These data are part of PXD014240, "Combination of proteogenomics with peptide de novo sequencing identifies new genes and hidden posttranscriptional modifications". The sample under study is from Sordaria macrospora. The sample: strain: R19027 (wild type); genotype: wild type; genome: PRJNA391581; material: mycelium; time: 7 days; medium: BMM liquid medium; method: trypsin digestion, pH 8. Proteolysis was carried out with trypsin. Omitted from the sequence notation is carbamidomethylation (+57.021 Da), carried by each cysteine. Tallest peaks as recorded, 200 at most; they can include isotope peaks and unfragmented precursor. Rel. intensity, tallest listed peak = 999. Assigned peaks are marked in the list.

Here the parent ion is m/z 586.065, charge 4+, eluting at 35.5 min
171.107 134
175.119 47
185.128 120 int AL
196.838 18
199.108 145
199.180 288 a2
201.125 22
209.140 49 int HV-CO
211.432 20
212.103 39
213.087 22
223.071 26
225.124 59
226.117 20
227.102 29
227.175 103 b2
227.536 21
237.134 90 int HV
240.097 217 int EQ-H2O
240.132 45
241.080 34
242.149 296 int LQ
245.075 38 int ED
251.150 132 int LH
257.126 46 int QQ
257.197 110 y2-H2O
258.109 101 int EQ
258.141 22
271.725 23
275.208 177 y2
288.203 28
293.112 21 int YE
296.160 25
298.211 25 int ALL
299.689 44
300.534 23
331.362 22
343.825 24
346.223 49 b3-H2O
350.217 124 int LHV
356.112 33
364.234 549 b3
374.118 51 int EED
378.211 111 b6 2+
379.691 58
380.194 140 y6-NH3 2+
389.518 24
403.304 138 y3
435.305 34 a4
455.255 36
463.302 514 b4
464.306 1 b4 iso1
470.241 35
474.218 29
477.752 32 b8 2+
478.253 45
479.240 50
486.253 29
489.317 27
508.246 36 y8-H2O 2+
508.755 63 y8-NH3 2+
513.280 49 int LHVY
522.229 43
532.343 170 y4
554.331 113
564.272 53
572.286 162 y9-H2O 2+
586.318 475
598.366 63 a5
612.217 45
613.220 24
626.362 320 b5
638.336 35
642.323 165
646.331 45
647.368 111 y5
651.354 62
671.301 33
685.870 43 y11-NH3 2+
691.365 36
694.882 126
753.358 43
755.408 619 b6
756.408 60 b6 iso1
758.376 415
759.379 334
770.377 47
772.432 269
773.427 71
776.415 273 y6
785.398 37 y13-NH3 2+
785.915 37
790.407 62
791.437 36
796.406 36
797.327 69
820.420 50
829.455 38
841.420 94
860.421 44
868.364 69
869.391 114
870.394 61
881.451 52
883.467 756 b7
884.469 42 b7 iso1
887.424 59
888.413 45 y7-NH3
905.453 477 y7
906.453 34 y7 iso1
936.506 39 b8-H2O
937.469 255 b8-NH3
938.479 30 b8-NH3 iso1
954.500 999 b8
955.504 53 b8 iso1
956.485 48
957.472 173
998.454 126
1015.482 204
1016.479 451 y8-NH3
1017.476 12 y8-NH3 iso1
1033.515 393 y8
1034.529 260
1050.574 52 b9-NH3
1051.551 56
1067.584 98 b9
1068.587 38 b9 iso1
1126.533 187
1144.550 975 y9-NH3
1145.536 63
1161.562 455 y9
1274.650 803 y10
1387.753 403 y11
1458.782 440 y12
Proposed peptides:
1) ILHVYEQALLQQEEDEKKK | 99%
Modifications: none
Elemental formula: C104H169N27O34
From protein: Maf-like protein (SMACR_02861, A0A8S8ZX43)
Position in protein: 102-120
Organism: Sordaria macrospora
Residues whose order the peaks leave open: none